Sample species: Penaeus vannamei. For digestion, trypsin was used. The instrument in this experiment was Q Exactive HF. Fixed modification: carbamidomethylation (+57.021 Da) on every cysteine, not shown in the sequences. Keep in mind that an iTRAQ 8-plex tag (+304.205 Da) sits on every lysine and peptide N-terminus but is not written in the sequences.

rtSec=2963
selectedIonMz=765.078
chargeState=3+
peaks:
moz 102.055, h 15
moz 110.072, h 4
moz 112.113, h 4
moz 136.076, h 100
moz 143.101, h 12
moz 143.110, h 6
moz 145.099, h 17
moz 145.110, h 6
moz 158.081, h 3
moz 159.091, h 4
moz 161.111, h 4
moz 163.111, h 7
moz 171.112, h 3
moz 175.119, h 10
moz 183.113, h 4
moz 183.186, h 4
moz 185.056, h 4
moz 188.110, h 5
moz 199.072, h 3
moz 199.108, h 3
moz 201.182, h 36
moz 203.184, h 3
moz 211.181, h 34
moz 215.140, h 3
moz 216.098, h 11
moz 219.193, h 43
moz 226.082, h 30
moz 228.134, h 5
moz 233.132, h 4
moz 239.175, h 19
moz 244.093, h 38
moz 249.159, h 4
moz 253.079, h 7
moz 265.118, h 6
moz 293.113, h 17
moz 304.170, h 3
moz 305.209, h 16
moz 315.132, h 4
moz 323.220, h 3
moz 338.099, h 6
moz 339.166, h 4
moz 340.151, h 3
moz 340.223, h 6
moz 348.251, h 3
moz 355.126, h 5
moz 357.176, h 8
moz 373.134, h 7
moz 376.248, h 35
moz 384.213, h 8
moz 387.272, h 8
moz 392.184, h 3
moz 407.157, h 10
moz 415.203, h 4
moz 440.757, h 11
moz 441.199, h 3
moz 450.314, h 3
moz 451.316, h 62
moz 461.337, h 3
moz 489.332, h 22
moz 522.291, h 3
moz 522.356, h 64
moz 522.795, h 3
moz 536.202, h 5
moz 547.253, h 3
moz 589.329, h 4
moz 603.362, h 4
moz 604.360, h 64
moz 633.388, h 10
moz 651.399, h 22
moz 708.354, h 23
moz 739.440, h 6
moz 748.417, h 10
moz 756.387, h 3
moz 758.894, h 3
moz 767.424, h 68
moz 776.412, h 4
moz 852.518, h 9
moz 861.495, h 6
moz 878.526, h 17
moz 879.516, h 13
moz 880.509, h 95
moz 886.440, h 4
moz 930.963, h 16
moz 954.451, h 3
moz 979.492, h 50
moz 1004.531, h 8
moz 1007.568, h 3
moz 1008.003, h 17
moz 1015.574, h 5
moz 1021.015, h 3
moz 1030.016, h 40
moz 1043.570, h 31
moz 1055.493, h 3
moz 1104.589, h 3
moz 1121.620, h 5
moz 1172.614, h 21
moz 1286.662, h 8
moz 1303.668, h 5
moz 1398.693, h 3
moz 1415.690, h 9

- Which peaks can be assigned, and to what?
  y1 (451.32), y2 (522.36), y3 (651.40), y5 (878.53), y6 (1007.57), y7 (1121.62), b1 (376.25), b2 (489.33), b3 (604.36), b4 (767.42), b5 (880.51), b6 (1043.57), b7 (1172.61), b8 (1286.66), b9 (1415.69), y3-H2O (633.39), y4-NH3 (748.42), y5-NH3 (861.50), y7-NH3 (1104.59), a1 (348.25), a2 (461.34), a5 (852.52), a6 (1015.57), EN-CO internal (216.10), EN-H2O internal (226.08), LN internal (228.13), EN internal (244.09), YE-CO internal (265.12), YE internal (293.11), NEA internal (315.13), NEL-H2O internal (339.17), ENE-H2O internal (355.13), NEL internal (357.18), ENE internal (373.13), IDY internal (392.18), YEN internal (407.16), YENE internal (536.20), E immonium (102.06), Y immonium (136.08)

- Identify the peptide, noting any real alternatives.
  AIDYLYENELNEAK (very strong)

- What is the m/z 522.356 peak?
  For m/z 522.356, the assignment is y2: the last 2 residues (AK), charge 1+.

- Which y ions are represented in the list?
  y1, y2, y3, y5, y6 and y7.

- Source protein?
  NADPH--cytochrome P450 reductase (C7M84_005903, A0A3R7MG60), residues 578 to 591 (not unique: other genes encoding it, 1).

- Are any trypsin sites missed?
  No, none.